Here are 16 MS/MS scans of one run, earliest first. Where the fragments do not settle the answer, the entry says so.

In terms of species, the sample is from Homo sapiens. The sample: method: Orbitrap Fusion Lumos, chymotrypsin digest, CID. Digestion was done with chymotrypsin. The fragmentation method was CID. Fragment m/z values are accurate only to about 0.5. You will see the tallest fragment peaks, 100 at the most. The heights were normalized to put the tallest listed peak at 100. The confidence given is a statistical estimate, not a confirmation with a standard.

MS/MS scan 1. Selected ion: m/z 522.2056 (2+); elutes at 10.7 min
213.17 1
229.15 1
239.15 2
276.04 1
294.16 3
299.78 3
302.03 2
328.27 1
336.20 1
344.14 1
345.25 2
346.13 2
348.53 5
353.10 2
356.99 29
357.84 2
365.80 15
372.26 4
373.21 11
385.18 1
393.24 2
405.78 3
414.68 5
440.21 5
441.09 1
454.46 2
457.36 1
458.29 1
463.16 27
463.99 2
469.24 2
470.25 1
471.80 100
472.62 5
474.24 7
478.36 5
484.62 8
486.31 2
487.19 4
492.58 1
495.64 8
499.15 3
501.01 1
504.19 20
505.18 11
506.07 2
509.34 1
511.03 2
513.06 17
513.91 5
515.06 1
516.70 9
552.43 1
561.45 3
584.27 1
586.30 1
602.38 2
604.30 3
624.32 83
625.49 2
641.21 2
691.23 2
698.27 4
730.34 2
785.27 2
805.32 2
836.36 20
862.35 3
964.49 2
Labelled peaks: prec-H2O++ = 513.06, y5 = 440.21, y9 = 698.27, b9 = 604.30, b8-H2O = 499.15, b13 = 862.35, y4 = 353.10, y5 M+1 = 441.09
Best match: GGGSSGGGSSGGGY [good]
Elemental formula: C39H58N14O20

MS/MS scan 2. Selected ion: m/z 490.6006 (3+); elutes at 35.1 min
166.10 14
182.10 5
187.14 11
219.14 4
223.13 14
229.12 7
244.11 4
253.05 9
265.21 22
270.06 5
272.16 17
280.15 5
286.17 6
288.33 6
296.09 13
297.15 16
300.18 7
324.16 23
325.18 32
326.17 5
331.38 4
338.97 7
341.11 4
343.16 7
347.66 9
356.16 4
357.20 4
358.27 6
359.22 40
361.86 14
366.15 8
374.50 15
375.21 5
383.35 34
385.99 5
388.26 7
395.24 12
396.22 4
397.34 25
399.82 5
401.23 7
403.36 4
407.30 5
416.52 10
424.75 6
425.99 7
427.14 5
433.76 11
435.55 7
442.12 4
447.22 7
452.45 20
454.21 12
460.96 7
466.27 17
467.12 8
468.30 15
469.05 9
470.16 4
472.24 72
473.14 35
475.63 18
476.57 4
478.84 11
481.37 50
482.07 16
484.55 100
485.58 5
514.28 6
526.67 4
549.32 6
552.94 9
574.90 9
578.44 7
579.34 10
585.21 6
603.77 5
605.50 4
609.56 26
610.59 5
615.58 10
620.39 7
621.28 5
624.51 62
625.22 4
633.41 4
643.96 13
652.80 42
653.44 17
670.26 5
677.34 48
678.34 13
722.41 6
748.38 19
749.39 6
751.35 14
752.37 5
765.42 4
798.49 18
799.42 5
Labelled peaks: prec-H2O+++ = 484.55, b12++ = 624.51, y7 = 677.34, b13++ = 652.80, y12++ = 609.56, b7++ = 397.34, b9-H2O++ or y13+++ = 452.45, y8 = 748.38, b6++ = 361.86, y1 = 166.10, y2 = 223.13, y7 M+1 = 678.34, b13-H2O++ = 643.96, b12-H2O++ = 615.58, b2 = 253.05, b11++ = 574.90, y11++ = 552.94, b3 = 366.15, y6 = 620.39, y5 = 549.32, y8 M+1 = 749.39, b6 = 722.41
Best match: DHIKEVAGARAVGF [firm]
Elemental formula: C65H104N20O19

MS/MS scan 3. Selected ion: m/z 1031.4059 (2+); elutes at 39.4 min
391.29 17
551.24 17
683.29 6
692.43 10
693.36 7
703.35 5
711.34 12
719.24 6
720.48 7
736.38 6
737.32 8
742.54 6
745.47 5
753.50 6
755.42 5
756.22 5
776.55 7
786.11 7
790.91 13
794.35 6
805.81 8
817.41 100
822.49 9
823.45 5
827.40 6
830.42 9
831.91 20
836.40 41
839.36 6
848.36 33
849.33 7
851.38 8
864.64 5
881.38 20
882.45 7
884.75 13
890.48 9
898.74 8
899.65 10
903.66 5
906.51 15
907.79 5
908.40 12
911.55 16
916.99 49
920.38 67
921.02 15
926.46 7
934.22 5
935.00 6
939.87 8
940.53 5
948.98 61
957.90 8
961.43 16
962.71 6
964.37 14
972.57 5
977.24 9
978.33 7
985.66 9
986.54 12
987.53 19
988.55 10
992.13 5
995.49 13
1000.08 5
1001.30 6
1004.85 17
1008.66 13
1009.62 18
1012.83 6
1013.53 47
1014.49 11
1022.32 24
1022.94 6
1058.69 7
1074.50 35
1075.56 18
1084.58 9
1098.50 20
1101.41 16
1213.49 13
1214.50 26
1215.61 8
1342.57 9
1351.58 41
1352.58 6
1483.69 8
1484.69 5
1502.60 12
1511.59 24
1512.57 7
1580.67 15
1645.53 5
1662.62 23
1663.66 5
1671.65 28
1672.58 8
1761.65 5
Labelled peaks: b15++ = 920.38, b16++ = 948.98, y15++ = 916.99, b11 = 1351.58, b13++ = 836.40, y7 = 848.36, b13 = 1671.65, b10 = 1214.50, prec-H2O++ = 1022.32, b12 = 1511.59, y13 = 1662.62, y14++ = 881.38, y13++ = 831.91, y9 = 1098.50, y5 = 551.24, y4 = 391.29, b9 = 1101.41, y8 = 961.43, b8 = 964.37, y10 = 1213.49, y12 = 1502.60, y6 = 711.34, y11 = 1342.57, y7-H2O = 830.42, b10 M+1 = 1215.61, b13 M+1 = 1672.58, b12 M+1 = 1512.57, b7 = 849.33, b11 M+1 = 1352.58, y13 M+1 = 1663.66, b6-NH3 = 703.35, y14 = 1761.65
Best match: TQAVC[Carbamidomethyl]C[Carbamidomethyl]EDHIHC[Carbamidomethyl]C[Carbamidomethyl]PAGF [firm]
Elemental formula: C83H124N26O28S4

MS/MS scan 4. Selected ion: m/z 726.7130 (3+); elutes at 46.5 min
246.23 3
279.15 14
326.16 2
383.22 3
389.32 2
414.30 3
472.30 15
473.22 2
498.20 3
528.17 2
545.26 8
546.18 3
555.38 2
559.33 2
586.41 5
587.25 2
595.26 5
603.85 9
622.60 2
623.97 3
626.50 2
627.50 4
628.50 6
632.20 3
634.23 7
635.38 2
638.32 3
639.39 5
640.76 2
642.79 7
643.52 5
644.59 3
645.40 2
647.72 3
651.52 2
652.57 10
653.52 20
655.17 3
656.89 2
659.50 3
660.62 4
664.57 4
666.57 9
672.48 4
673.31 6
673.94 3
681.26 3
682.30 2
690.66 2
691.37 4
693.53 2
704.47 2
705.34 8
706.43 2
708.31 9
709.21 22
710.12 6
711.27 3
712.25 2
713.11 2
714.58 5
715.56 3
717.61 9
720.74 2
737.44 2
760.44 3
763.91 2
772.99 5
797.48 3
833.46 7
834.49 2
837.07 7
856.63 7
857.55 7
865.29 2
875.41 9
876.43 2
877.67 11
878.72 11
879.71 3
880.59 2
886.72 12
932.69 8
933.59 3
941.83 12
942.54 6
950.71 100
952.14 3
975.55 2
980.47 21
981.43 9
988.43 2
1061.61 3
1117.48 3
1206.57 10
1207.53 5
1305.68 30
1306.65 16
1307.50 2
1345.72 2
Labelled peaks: b16++ = 950.71, y2 = 279.15, b16-H2O++ or b16-NH3++ = 941.83, b15++ = 886.72, b15-H2O++ = 877.67, y11++ = 652.57, b17+++ = 666.57, b7 = 875.41, y6 = 705.34, b4 = 545.26, y8 = 932.69, b14++ = 837.07, y7 = 833.46, b11++ = 673.31, b13++ = 772.99, b10++ = 623.97, y9 = 1061.61, y8 M+1 = 933.59, b4 M+1 = 546.18, b9 = 1117.48, b6 = 760.44, b3 = 414.30, b12++ = 737.44, y6 M+1 = 706.43, b7 M+1 = 876.43, b8 = 988.43, b9++ = 559.33, y7 M+1 = 834.49, b11 = 1345.72
Best match: RQEMSKDLEEVKAKVQPY [firm]
Elemental formula: C94H156N26O31S

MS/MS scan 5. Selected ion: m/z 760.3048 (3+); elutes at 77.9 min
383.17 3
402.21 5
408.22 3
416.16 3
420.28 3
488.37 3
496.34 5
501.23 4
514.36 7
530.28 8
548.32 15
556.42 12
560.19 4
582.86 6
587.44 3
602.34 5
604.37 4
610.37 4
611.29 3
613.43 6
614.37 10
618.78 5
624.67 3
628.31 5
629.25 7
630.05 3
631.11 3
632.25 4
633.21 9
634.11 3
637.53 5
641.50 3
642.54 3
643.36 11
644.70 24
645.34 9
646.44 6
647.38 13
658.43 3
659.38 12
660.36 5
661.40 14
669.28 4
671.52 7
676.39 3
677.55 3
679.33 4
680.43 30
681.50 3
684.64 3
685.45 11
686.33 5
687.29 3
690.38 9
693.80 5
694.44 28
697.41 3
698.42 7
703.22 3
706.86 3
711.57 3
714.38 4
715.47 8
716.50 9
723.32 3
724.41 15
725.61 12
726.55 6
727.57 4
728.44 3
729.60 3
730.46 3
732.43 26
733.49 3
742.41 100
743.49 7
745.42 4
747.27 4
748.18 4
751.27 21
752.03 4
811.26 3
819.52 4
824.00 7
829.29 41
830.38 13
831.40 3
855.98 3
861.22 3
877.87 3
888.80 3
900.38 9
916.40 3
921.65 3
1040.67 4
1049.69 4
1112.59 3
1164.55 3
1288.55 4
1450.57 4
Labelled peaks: y7 = 829.29, y6 = 732.43, y7 M+1 = 830.38, b6 = 659.38, b12++ = 690.38, y5 = 633.21, y8 = 900.38, b6 M+1 = 660.36, b5 = 560.19, b13 = 1450.57, y3 = 416.16, y5 M+1 = 634.11, y6 M+1 = 733.49
Best match: VAEIM[Oxidation]VSDQDDC[Carbamidomethyl]APVGC[Carbamidomethyl]SM[Oxidation]Y [good]
Elemental formula: C91H143N23O37S4

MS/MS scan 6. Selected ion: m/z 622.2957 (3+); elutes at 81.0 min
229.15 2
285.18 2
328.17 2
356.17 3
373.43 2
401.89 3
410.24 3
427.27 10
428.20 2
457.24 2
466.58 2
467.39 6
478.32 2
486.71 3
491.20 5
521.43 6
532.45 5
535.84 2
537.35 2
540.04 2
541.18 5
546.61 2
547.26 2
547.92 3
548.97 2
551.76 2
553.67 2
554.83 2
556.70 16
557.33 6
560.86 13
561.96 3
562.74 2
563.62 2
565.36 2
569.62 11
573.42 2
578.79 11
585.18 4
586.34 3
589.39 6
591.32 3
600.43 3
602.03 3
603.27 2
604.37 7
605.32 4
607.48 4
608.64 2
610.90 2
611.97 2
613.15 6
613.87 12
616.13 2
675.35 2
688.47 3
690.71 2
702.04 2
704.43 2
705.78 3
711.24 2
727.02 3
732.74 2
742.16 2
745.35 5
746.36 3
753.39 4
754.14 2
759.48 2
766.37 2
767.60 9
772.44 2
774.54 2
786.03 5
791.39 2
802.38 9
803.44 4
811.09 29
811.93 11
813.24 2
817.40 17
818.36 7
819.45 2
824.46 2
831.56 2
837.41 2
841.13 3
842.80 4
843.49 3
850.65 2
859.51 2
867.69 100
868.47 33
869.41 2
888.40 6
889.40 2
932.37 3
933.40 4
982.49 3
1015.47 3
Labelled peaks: b16++ = 867.69, b15++ = 811.09, b10++ = 560.86, b16+++ = 578.79, b4-H2O = 427.27, y8 = 802.38, y7 = 745.35, y9 = 933.40, y8 M+1 = 803.44, y6 = 688.47, b8 = 932.37, y8++ = 401.89, y7 M+1 = 746.36, b4-H2O M+1 = 428.20
Best match: KGC[Carbamidomethyl]VLDVC[Carbamidomethyl]MGGGDRDIL [firm]
Elemental formula: C75H129N23O26S3

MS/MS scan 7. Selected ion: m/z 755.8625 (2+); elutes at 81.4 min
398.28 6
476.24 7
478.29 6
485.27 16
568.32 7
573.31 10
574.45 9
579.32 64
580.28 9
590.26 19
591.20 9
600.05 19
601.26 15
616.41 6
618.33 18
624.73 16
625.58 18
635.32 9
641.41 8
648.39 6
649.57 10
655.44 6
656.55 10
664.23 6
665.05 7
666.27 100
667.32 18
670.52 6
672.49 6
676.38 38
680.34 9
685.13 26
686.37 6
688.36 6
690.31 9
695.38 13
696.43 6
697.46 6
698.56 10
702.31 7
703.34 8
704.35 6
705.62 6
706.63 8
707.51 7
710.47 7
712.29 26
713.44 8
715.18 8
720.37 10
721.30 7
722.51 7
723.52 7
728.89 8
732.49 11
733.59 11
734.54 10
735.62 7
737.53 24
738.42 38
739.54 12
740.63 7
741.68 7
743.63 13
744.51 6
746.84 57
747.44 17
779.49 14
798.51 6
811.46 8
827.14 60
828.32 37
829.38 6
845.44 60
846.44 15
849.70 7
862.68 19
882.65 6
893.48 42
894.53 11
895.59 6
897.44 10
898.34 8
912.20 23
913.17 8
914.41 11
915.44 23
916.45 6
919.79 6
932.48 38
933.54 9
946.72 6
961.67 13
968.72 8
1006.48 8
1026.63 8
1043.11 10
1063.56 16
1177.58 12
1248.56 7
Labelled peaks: y6 = 666.27, y5 = 579.32, b8 = 845.44, prec-H2O++ = 746.84, y8 = 893.48, b9 = 932.48, b9-NH3 = 915.44, a6 = 590.26, b6 = 618.33, y6 M+1 = 667.32, y10 = 1063.56, b8 M+1 = 846.44, y7 = 779.49, y11 = 1177.58, b7 = 732.49, b9-H2O = 914.41, y8 M+1 = 894.53, y13++ = 698.56, b9 M+1 = 933.54, y5 M+1 = 580.28, y9 = 1006.48, y12 = 1248.56, y6-H2O = 648.39, b9-NH3 M+1 = 916.45
Best match: DFANGINISPDGKY [firm]
Elemental formula: C67H99N17O23

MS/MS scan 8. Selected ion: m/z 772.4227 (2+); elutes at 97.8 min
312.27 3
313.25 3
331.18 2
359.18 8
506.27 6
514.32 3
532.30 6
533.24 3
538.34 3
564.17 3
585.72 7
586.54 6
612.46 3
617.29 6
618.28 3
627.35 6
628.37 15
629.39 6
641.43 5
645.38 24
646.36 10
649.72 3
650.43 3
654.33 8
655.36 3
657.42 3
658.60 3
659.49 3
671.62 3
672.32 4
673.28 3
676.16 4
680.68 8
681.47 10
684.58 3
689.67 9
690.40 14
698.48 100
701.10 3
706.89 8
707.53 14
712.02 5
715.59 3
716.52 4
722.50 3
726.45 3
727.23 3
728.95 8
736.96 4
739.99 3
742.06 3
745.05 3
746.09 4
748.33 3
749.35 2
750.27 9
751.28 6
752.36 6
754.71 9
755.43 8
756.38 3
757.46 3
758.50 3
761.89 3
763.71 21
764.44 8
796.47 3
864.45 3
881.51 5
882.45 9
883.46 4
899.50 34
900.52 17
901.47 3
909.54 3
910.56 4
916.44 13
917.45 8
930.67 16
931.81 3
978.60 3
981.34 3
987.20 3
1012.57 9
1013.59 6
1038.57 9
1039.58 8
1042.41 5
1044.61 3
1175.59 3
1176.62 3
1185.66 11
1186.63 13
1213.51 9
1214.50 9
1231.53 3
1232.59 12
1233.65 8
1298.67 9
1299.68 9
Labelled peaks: y8 = 899.50, b6 = 645.38, prec-H2O++ = 763.71, y8 M+1 = 900.52, b6-NH3 = 628.37, y11 = 1232.59, b11 = 1185.66, b6 M+1 = 646.36, y9 = 1012.57, y8-NH3 = 882.45, b12 = 1298.67, b12 M+1 = 1299.68, y11 M+1 = 1233.65, y3 = 359.18, b13++ = 706.89, b6-H2O = 627.35, y9 M+1 = 1013.59, b5 = 532.30, b6-NH3 M+1 = 629.39, y8-H2O = 881.51, y8-NH3 M+1 = 883.46, y10 = 1175.59, b5-H2O = 514.32, y10 M+1 = 1176.62, b3 = 312.27, b5 M+1 = 533.24
Best match: TPIGYIPKEDALNL [firm]
Elemental formula: C71H114N16O22

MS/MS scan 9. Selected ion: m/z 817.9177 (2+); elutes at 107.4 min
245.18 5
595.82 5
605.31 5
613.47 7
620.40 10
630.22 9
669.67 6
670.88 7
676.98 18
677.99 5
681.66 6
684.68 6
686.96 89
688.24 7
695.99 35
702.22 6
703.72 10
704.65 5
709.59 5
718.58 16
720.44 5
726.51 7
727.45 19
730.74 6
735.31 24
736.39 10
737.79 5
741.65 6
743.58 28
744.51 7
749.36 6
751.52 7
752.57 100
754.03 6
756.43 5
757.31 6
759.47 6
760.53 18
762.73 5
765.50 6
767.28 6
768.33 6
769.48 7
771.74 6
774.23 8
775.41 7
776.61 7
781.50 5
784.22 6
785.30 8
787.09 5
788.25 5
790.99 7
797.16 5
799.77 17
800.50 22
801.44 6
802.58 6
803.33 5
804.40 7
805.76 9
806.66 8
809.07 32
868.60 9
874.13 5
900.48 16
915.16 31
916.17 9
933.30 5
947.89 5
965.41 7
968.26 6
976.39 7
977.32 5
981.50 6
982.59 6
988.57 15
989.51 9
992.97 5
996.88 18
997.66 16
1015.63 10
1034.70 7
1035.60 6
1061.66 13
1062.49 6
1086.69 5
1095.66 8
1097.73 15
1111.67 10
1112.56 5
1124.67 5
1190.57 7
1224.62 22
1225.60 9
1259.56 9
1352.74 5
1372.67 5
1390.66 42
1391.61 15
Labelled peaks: b12 = 1390.66, prec-H2O++ = 809.07, b6 = 735.31, y8 = 900.48, b12 M+1 = 1391.61, b9 = 1061.66, b6 M+1 = 736.39, y10-H2O = 1111.67, y9 = 1015.63, b5 = 620.40, b11-H2O = 1259.56, b10 = 1190.57, b9 M+1 = 1062.49, b12-H2O = 1372.67, b8 = 933.30, y2 = 245.18
Best match: TIQYNDPTQESIIL [firm]
Elemental formula: C72H115N17O26

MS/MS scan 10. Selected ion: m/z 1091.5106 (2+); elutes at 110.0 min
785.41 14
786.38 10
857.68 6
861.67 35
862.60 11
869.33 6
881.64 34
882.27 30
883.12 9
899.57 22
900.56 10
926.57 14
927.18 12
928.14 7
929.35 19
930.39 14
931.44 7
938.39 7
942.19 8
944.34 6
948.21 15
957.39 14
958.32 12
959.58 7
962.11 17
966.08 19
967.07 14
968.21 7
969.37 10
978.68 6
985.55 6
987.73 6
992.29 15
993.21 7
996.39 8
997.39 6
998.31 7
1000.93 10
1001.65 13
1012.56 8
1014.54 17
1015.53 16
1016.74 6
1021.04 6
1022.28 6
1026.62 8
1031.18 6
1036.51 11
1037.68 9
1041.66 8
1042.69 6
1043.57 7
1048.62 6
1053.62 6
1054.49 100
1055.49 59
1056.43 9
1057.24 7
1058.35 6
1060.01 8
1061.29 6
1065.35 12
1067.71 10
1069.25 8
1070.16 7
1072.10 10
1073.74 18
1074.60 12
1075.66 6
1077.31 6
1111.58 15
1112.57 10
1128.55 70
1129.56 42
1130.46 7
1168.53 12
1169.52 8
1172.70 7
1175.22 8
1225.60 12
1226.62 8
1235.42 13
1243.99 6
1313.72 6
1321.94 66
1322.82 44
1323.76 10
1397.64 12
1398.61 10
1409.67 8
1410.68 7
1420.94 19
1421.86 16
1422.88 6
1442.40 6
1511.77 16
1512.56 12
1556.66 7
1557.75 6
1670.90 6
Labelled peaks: y9 = 1054.49, b10 = 1128.55, y9 M+1 = 1055.49, b10 M+1 = 1129.56, b8-H2O = 881.64, b8 = 899.57, b9 = 1014.54, b10-NH3 = 1111.58, b7 = 785.41, y8 = 957.39, y12 = 1397.64, y10 = 1168.53, b11 = 1225.60, y9-H2O = 1036.51, y12 M+1 = 1398.61, b8 M+1 = 900.56, b10-NH3 M+1 = 1112.57, y9-H2O M+1 = 1037.68, y10 M+1 = 1169.52, b11 M+1 = 1226.62, b13 = 1409.67, b13 M+1 = 1410.68
Best match: KVEISDINDNPPSFLEDSY [firm]
Elemental formula: C96H144N22O36

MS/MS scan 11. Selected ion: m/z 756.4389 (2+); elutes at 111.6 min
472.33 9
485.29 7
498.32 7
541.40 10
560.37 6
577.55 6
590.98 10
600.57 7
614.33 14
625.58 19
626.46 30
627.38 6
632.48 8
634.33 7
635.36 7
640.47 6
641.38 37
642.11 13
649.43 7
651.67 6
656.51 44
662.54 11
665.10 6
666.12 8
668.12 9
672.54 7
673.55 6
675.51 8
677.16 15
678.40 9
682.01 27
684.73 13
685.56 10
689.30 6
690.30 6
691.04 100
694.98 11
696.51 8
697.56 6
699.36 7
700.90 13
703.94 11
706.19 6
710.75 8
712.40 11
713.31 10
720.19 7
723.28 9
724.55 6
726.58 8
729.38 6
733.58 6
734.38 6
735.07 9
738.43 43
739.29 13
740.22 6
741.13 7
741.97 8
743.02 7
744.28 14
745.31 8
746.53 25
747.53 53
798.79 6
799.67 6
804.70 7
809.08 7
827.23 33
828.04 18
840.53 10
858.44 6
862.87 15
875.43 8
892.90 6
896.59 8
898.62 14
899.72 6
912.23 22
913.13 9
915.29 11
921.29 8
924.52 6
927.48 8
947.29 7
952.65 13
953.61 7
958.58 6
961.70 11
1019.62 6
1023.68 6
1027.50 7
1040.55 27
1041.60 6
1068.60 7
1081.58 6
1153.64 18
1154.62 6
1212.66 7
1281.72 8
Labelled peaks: b13++ = 691.04, prec-H2O++ = 747.53, y12++ = 656.51, b12++ = 641.38, b10 = 1040.55, b11 = 1153.64, y8 = 898.62, b6 = 614.33, b8 = 840.53, y4 = 472.33, b9 = 927.48, b12 = 1281.72, y9 = 1027.50, b5 = 485.29, y11 = 1212.66, y6 = 672.54, y8 M+1 = 899.72, b10 M+1 = 1041.60, b11 M+1 = 1154.62
Best match: TVVGKEPESILQVL [firm]
Elemental formula: C68H118N16O22

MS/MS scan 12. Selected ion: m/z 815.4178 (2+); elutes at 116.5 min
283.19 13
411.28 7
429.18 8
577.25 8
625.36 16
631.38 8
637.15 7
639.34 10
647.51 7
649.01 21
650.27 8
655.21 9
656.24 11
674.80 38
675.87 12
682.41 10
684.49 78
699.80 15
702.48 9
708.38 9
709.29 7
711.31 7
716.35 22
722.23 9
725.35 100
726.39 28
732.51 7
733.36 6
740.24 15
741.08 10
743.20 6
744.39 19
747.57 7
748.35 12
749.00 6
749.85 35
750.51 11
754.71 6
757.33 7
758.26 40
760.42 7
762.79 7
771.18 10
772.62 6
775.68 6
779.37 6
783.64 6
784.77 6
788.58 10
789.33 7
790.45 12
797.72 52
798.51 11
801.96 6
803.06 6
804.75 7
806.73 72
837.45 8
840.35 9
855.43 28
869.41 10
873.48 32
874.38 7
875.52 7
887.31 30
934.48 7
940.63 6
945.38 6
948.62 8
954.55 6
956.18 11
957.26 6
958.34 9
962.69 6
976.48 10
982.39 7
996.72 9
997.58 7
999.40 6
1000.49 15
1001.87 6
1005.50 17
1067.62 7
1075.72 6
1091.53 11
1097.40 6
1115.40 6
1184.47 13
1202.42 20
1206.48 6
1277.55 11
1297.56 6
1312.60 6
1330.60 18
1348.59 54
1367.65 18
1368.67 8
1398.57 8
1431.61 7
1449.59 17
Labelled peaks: prec-H2O++ = 806.73, b15 = 1367.65, y10 = 1005.50, b7 = 625.36, y7 = 790.45, b8 = 682.41, b10 = 840.35, y9 = 948.62, b15 M+1 = 1368.67, b12 = 1067.62, b11 = 954.55
Best match: AAGIQALGGTNINDAML [good]
Elemental formula: C68H116N20O24S

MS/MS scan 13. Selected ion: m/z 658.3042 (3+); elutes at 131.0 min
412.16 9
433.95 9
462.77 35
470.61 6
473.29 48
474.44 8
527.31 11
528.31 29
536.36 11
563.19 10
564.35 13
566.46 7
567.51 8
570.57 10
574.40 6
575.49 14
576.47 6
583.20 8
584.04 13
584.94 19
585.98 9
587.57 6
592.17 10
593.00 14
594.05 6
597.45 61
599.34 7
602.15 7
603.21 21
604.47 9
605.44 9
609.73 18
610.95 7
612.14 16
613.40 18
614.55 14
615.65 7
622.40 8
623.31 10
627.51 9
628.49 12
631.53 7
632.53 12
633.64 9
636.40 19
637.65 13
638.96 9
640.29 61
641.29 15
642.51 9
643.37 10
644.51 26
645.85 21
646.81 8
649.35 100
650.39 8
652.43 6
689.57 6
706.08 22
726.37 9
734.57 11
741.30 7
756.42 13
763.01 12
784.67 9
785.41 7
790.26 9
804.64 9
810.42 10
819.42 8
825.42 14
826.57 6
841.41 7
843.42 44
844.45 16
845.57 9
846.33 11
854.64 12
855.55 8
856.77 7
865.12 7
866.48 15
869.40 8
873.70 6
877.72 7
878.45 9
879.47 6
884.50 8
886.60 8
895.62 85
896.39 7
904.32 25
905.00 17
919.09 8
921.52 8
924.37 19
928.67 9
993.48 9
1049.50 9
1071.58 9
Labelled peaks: b12++ = 649.35, b18-H2O++ = 895.62, b12-H2O++ = 640.29, b9++ = 462.77, b13++ = 706.08, b9 = 924.37, b7 = 756.42, b15++ = 763.01, b14++ = 734.57, y6 = 563.19, y10 = 1049.50, b4 = 412.16
Best match: GPPC[Carbamidomethyl]PSC[Carbamidomethyl]PAPEFLGGPSVF [tentative]

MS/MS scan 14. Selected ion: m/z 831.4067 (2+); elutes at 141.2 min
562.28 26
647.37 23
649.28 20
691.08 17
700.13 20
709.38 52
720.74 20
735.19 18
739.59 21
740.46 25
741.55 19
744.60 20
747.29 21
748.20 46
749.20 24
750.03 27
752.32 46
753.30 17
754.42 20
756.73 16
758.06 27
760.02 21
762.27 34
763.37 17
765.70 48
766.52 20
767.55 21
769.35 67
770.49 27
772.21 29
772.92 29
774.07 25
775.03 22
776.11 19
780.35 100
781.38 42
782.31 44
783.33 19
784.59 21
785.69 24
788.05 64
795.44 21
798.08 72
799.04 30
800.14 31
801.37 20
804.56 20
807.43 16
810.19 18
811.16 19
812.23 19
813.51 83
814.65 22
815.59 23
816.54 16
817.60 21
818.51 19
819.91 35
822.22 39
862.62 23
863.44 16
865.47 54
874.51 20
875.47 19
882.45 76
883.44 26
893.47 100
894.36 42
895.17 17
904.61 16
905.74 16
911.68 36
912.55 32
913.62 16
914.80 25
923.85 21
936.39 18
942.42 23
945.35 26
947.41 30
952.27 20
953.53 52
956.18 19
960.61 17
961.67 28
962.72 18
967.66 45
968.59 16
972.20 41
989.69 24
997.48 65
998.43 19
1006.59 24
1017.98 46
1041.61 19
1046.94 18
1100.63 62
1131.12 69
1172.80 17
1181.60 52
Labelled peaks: y7 = 780.35, y8 = 893.47, b9 = 882.45, b8 = 769.35, b11 = 1100.63, y6 = 709.38, b10 = 953.53, y8 M+1 = 894.36, y7 M+1 = 781.38, prec-H2O++ = 822.22, b8 M+1 = 770.49, y5 = 562.28, b9 M+1 = 883.44, y9 = 1006.59
Best match: ELGGNNAIIAFEDADL [good]
Elemental formula: C72H112N18O27

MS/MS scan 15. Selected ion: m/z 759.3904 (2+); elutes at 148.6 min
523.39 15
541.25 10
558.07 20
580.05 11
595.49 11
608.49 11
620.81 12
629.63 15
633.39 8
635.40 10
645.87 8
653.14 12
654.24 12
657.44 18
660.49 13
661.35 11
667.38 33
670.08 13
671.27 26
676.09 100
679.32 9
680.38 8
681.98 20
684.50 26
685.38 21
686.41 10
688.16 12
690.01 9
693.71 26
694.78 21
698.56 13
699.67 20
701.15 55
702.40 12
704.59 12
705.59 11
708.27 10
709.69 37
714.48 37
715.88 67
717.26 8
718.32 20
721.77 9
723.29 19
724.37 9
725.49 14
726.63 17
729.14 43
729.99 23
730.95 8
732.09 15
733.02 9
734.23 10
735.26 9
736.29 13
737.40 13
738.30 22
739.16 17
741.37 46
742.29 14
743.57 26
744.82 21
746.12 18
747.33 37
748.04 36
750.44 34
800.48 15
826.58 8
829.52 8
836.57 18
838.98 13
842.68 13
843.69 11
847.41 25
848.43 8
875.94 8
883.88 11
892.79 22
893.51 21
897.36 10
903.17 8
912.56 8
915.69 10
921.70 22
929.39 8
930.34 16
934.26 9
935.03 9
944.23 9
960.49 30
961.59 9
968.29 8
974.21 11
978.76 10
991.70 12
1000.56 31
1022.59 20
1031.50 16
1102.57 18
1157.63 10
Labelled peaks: prec-H2O++ = 750.44, y8 = 960.49, b7 = 671.27, y7 = 847.41, y6 = 718.32, y10 = 1102.57, y9 = 1031.50, b8 = 800.48, b11 = 1157.63, b6-NH3 = 541.25, y8 M+1 = 961.59, y7 M+1 = 848.43
Best match: NTTVAALEDELTQL [good]
Elemental formula: C64H108N16O26

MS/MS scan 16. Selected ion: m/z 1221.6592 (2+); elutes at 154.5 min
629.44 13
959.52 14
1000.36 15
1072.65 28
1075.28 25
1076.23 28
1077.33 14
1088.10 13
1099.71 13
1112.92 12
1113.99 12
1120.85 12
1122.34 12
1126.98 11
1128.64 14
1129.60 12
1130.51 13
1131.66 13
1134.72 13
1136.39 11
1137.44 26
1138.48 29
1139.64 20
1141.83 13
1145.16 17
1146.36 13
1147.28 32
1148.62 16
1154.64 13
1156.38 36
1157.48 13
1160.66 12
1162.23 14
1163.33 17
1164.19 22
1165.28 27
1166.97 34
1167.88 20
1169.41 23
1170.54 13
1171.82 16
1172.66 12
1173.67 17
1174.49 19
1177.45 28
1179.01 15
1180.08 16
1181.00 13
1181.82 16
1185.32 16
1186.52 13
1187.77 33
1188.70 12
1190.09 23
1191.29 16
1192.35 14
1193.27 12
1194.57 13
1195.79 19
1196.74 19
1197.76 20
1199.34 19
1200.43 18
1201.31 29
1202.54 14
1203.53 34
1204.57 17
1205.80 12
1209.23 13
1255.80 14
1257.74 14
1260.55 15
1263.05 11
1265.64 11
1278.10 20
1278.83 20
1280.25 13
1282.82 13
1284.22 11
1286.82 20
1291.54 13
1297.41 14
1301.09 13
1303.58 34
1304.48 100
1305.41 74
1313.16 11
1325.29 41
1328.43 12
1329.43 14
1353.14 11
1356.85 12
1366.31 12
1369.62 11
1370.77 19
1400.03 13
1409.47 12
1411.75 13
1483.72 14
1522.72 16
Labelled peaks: b10 or b21++ = 1156.38, y11 = 1187.77, y10 = 1072.65, y12 = 1286.82, b12 = 1370.77, a10 = 1128.64, y9 = 959.52, b11 = 1255.80, b13 = 1483.72, y13 = 1400.03, y11 M+1 = 1188.70
Best match: NTIDDLKDQIVDLTVGNNKTLL [good]
Elemental formula: C105H180N28O38